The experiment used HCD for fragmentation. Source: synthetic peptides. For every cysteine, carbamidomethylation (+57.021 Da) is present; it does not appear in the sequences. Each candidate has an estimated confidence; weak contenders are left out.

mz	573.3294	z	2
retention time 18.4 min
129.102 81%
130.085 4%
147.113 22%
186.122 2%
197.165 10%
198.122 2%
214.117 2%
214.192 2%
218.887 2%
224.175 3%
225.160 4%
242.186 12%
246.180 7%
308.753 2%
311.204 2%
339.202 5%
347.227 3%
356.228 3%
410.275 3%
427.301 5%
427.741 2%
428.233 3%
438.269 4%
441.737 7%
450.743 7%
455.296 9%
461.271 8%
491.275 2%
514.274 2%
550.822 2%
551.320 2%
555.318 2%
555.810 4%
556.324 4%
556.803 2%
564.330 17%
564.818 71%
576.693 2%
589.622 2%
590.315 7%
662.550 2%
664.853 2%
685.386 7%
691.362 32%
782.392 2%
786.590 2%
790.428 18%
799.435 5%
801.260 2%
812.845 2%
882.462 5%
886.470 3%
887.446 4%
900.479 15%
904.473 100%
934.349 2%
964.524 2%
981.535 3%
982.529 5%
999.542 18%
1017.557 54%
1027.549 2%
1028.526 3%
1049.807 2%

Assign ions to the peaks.
m/z 147.113: y(1)+
m/z 246.180: y(2)+
m/z 347.227: y(3)+
m/z 461.271: y(4)+
m/z 590.315: y(5)+
m/z 691.362: y(6)+
m/z 790.428: y(7)+
m/z 904.473: y(8)+
m/z 1017.557: y(9)+
m/z 242.186: b(2)+
m/z 356.228: b(3)+
m/z 455.296: b(4)+
m/z 685.386: b(6)+
m/z 799.435: b(7)+
m/z 900.479: b(8)+
m/z 450.743: b(8)++
m/z 999.542: b(9)+
m/z 129.102: y(1)-H2O+
m/z 130.085: y(1)-NH3+
m/z 886.470: y(8)-H2O+
m/z 887.446: y(8)-NH3+
m/z 224.175: b(2)-H2O+
m/z 225.160: b(2)-NH3+
m/z 339.202: b(3)-NH3+
m/z 438.269: b(4)-NH3+
m/z 882.462: b(8)-H2O+
m/z 441.737: b(8)-H2O++
m/z 981.535: b(9)-H2O+
m/z 982.529: b(9)-NH3+
m/z 491.275: b(9)-H2O++
m/z 214.192: a(2)+
m/z 427.301: a(4)+
m/z 564.330: p-H2O++
m/z 564.818: p-NH3++
m/z 186.122: int(NV-CO)
m/z 214.117: int(NV)

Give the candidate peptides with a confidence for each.
KINVTENTVK (confident)

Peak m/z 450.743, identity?
m/z 450.743 represents b(8)++, namely the first 8 residues (KINVTENT), charge 2+.

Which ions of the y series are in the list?
y1, y2, y3, y4, y5, y6, y7, y8 and y9.